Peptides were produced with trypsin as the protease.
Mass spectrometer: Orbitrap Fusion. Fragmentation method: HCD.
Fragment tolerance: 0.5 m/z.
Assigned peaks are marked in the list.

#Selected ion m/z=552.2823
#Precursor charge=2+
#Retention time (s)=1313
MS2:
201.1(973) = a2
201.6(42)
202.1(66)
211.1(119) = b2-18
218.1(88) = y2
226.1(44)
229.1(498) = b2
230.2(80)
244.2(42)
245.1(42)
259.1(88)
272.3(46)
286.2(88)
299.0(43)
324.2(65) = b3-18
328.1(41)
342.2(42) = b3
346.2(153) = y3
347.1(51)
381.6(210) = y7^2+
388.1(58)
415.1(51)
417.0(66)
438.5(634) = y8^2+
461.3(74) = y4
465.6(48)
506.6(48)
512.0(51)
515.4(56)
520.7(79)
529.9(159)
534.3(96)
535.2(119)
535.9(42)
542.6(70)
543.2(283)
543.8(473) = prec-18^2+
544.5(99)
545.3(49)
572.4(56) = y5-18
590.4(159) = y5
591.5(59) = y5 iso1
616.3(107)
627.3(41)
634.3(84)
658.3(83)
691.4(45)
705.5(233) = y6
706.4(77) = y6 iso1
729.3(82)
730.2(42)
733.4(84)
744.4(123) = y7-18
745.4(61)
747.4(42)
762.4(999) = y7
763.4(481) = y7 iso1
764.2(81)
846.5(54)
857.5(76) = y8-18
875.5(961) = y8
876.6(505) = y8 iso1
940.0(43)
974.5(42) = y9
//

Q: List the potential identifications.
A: EVLGDEDKAK (99%)